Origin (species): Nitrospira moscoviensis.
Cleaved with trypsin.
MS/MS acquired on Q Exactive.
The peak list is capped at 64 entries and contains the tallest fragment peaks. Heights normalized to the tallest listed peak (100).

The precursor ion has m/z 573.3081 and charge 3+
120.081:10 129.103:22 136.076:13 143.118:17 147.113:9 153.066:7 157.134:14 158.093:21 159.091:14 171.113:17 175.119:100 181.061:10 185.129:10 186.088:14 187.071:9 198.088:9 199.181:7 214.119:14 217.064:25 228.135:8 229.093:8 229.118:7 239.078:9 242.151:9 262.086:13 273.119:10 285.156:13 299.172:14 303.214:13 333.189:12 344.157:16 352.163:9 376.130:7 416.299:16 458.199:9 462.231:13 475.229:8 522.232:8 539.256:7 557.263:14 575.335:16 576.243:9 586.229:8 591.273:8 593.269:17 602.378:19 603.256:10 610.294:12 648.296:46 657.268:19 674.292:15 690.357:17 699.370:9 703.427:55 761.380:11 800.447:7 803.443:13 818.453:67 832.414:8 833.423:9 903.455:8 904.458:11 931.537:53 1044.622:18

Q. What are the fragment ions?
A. y1-H2O 129.103, y1 147.113, immonium W 159.091, b2-CH4SO 198.088, int. GGI 228.135, int. NGG 229.093, b2 262.086, int. GIN 285.156, int. INA 299.172, y2 303.214, b4 376.130, y3 416.299, b6-CH4SO 539.256, b6-NH3 586.229, y4 602.378, b6 603.256, b7-CH4SO 610.294, b7-NH3 657.268, b7 674.292, y5 703.427, y6-H2O 800.447, y6 818.453, y7 931.537, y8 1044.622

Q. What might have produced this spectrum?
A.
#1 M[Oxidation]NGGINALLDTWIRK (99%)

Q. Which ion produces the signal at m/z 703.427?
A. m/z 703.427 is assigned as y5, that is, the last 5 residues (TWIRK), charge 1+.

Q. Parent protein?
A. Putative Nitrite oxidoreductase, alpha subunit (NITMOv2_4033, A0A0K2GIJ5), residues 242 to 256 (other genes whose proteins hold it: 3).